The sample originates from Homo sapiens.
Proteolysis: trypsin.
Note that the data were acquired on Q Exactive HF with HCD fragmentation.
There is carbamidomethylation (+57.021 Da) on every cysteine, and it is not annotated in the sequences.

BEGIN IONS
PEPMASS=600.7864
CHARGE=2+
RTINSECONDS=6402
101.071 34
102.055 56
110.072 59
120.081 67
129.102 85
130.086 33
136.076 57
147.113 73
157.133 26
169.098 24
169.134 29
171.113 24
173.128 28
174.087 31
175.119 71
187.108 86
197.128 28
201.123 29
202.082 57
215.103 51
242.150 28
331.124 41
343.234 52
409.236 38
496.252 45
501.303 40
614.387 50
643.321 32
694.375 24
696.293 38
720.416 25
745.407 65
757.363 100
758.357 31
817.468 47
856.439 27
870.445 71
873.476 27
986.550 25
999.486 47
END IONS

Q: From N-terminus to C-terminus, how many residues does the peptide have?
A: A total of 10 residues.

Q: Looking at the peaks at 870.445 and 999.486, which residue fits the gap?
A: That is a gap of 129.041, so it matches glutamate (E) (residue mass 129.043).

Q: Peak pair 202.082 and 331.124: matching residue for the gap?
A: They sit 129.042 apart, and that matches glutamate (E) (residue mass 129.043).

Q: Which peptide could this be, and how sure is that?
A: NSEINFSFSR
Estimated probability: 0.99

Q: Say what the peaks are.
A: imm(E) 102.055, imm(F) 120.081, a2 174.087, y1 175.119, b2 202.082, b3 331.124, y4 496.252, y5 643.321, y6 757.363, y7 870.445, y8 999.486

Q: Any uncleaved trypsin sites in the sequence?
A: No missed cleavages.

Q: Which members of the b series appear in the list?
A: b2 and b3.

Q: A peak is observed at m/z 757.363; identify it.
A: The ion y6 gives the peak at m/z 757.363; it corresponds to the last 6 residues (NFSFSR), charge 1+.